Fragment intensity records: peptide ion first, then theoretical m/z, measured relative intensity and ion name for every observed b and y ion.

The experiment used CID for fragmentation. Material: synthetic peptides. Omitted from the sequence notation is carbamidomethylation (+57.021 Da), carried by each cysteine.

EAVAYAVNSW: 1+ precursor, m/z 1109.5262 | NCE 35
mz[371.193]=40 <b4>
mz[406.172]=30 <y3>
mz[505.241]=50 <y4>
mz[534.256]=140 <b5>
mz[576.278]=190 <y5>
mz[605.293]=629 <b6>
mz[704.361]=859 <b7>
mz[739.341]=260 <y6>
mz[810.378]=190 <y7>
mz[818.404]=320 <b8>
mz[905.436]=999 <b9>
mz[909.446]=80 <y8>

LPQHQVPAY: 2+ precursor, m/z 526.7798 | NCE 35
mz[182.081]=60 <y1>
mz[253.118]=30 <y2>
mz[350.171]=779 <y3>
mz[400.724]=80 <b7++>
mz[421.711]=90 <y7++>
mz[436.243]=390 <b8++>
mz[449.239]=50 <y4>
mz[470.238]=50 <y8++>
mz[476.262]=20 <b4>
mz[604.320]=40 <b5>
mz[703.389]=999 <b6>
mz[871.478]=90 <b8>

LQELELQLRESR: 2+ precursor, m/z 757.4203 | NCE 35
mz[242.150]=120 <b2>
mz[262.151]=480 <y2>
mz[371.193]=120 <b3>
mz[391.194]=120 <y3>
mz[451.264]=240 <y7++>
mz[484.277]=40 <b4>
mz[572.328]=519 <y9++>
mz[613.319]=80 <b5>
mz[636.849]=320 <y10++>
mz[660.379]=160 <y5>
mz[700.878]=120 <y11++>
mz[726.403]=80 <b6>
mz[854.462]=40 <b7>
mz[901.521]=160 <y7>
mz[1123.647]=160 <b9>
mz[1252.690]=999 <b10>
mz[1272.691]=80 <y10>
mz[1339.722]=200 <b11>

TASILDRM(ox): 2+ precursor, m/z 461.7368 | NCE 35
mz[166.053]=239 <y1>
mz[173.092]=310 <b2>
mz[260.124]=70 <b3>
mz[322.154]=70 <y2>
mz[332.178]=14 <y5++>
mz[373.208]=197 <b4>
mz[375.694]=211 <y6++>
mz[379.214]=42 <b7++>
mz[411.213]=42 <y7++>
mz[437.181]=352 <y3>
mz[486.292]=113 <b5>
mz[550.265]=676 <y4>
mz[601.319]=28 <b6>
mz[663.349]=155 <y5>
mz[750.381]=999 <y6>
mz[757.420]=366 <b7>

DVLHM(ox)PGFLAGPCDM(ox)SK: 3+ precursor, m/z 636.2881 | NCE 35
mz[215.103]=20 <b2>
mz[234.145]=10 <y2>
mz[377.149]=420 <y6++>
mz[381.180]=20 <y3>
mz[405.660]=350 <y7++>
mz[441.178]=280 <y8++>
mz[457.215]=120 <b8++>
mz[496.207]=50 <y4>
mz[497.720]=140 <y9++>
mz[513.758]=779 <b9++>
mz[549.276]=759 <b10++>
mz[571.254]=30 <y10++>
mz[577.787]=969 <b11++>
mz[612.281]=20 <b5>
mz[656.238]=40 <y5>
mz[706.328]=30 <b13++>
mz[753.291]=679 <y6>
mz[763.842]=20 <b14++>
mz[766.355]=20 <b7>
mz[790.339]=30 <y14++>
mz[810.312]=999 <y7>
mz[837.360]=30 <b15++>
mz[846.881]=60 <y15++>
mz[881.349]=450 <y8>
mz[913.424]=150 <b8>
mz[994.433]=50 <y9>
mz[1026.508]=130 <b9>
mz[1097.545]=170 <b10>
mz[1154.566]=110 <b11>

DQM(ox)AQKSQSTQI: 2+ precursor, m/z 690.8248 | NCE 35
mz[244.093]=81 <b2>
mz[260.160]=113 <y2>
mz[359.663]=16 <b6++>
mz[361.208]=97 <y3>
mz[391.128]=113 <b3>
mz[448.240]=370 <y4>
mz[462.165]=193 <b4>
mz[467.208]=64 <b8++>
mz[510.724]=48 <b9++>
mz[561.248]=161 <b10++>
mz[569.282]=258 <y10++>
mz[576.299]=129 <y5>
mz[590.224]=306 <b5>
mz[625.278]=999 <b11++>
mz[633.311]=226 <y11++>
mz[663.331]=419 <y6>
mz[718.319]=161 <b6>
mz[791.426]=242 <y7>
mz[805.351]=129 <b7>
mz[919.484]=226 <y8>
mz[933.409]=435 <b8>
mz[990.521]=145 <y9>
mz[1020.441]=161 <b9>
mz[1121.489]=435 <b10>
mz[1137.557]=64 <y10>

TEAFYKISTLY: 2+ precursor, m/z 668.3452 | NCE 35
mz[231.098]=500 <b2>
mz[295.165]=220 <y2>
mz[302.135]=500 <b3>
mz[396.213]=150 <y3>
mz[449.203]=350 <b4>
mz[470.742]=40 <b8++>
mz[483.245]=170 <y4>
mz[517.781]=20 <y8++>
mz[521.266]=160 <b9++>
mz[553.300]=90 <y9++>
mz[577.808]=579 <b10++>
mz[596.329]=160 <y5>
mz[612.266]=440 <b5>
mz[617.821]=30 <y10++>
mz[724.424]=569 <y6>
mz[740.361]=160 <b6>
mz[853.445]=390 <b7>
mz[887.487]=999 <y7>
mz[940.477]=440 <b8>
mz[1034.556]=519 <y8>
mz[1041.525]=430 <b9>
mz[1105.593]=999 <y9>
mz[1154.609]=639 <b10>

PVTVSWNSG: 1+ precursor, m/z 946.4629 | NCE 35
mz[298.176]=40 <b3>
mz[397.245]=130 <b4>
mz[463.194]=50 <y4>
mz[484.277]=190 <b5>
mz[550.226]=190 <y5>
mz[649.294]=240 <y6>
mz[670.356]=330 <b6>
mz[750.342]=240 <y7>
mz[784.399]=370 <b7>
mz[849.410]=30 <y8>
mz[871.431]=999 <b8>

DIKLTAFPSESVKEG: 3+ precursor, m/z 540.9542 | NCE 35
mz[205.082]=30 <y2>
mz[229.118]=30 <b2>
mz[286.176]=10 <b5++>
mz[324.664]=10 <y6++>
mz[333.177]=60 <y3>
mz[357.213]=30 <b3>
mz[395.229]=110 <b7++>
mz[416.706]=999 <y8++>
mz[432.245]=70 <y4>
mz[443.755]=70 <b8++>
mz[470.297]=40 <b4>
mz[487.271]=80 <b9++>
mz[490.240]=100 <y9++>
mz[519.277]=190 <y5>
mz[525.759]=70 <y10++>
mz[551.793]=20 <b10++>
mz[571.345]=40 <b5>
mz[595.309]=80 <b11++>
mz[632.825]=30 <y12++>
mz[642.382]=240 <b6>
mz[644.843]=40 <b12++>
mz[648.320]=80 <y6>
mz[696.872]=80 <y13++>
mz[708.890]=210 <b13++>
mz[735.352]=80 <y7>
mz[753.414]=10 <y14++>
mz[773.412]=160 <b14++>
mz[789.451]=709 <b7>
mz[832.405]=110 <y8>
mz[1288.678]=20 <b12>

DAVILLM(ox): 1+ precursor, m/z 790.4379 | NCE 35
mz[279.137]=130 <y2>
mz[286.140]=60 <b3>
mz[392.221]=250 <y3>
mz[399.224]=250 <b4>
mz[505.305]=130 <y4>
mz[512.308]=719 <b5>
mz[604.374]=70 <y5>
mz[625.392]=999 <b6>
mz[675.411]=10 <y6>

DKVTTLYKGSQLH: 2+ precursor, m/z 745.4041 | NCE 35
mz[244.129]=60 <b2>
mz[269.161]=90 <y2>
mz[329.692]=10 <b6++>
mz[343.198]=170 <b3>
mz[397.219]=40 <y3>
mz[411.224]=20 <b7++>
mz[444.245]=90 <b4>
mz[473.261]=10 <y8++>
mz[484.251]=70 <y4>
mz[523.785]=80 <y9++>
mz[541.273]=460 <y5>
mz[545.293]=90 <b5>
mz[547.298]=10 <b10++>
mz[574.309]=140 <y10++>
mz[611.327]=20 <b11++>
mz[623.843]=440 <y11++>
mz[658.377]=360 <b6>
mz[667.869]=120 <b12++>
mz[669.368]=509 <y6>
mz[687.891]=749 <y12++>
mz[821.440]=290 <b7>
mz[832.431]=999 <y7>
mz[945.515]=440 <y8>
mz[949.535]=280 <b8>
mz[1006.557]=60 <b9>
mz[1046.563]=480 <y9>
mz[1093.589]=70 <b10>
mz[1147.611]=789 <y10>
mz[1221.647]=160 <b11>
mz[1246.679]=180 <y11>
mz[1334.731]=919 <b12>